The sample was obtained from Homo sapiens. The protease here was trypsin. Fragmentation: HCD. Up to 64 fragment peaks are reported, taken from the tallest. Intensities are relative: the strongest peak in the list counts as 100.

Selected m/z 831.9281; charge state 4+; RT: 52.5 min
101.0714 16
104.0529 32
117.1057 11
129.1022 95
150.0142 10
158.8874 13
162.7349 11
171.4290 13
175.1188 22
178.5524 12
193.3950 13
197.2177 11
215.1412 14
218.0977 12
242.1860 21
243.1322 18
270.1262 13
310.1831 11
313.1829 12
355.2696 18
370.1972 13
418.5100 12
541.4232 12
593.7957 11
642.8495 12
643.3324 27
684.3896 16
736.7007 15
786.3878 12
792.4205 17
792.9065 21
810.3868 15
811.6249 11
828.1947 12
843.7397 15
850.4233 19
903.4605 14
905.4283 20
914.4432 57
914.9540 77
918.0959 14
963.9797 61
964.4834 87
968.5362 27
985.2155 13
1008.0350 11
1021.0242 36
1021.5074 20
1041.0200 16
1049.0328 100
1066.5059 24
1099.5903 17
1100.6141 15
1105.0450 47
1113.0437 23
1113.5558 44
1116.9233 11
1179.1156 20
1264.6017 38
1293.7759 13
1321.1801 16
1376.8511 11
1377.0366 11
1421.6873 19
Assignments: y1 175.1188, y7 903.4605, y8 1066.5059, y12++ 792.4205, y14++ 914.4432, y15++ 963.9797, y17++ 1049.0328, y18++ 1113.5558, y19+++ 786.3878, y21++ 1264.6017, b2 242.1860, b3 355.2696, b6 684.3896, b9 968.5362, b10 1099.5903, b12++ 643.3324, y14-H2O++ 905.4283, y18-NH3++ 1105.0450, int(LE) 243.1322, imm M 104.0529, y15++ iso1 964.4834
Best hit: LKLEAELGNMQ[+0.9840]GLVEDFKNKYEDEINKR
Posterior probability: 70%
Also possible: LKLEAELGNMQGLVEDFKN[+0.9840]KYEDEINKR (15%); LKLEAELGNMQGLVEDFKNKYEDEINKR isolated at M+1 (10%)
Precursor neutral mass: 3323.683 Da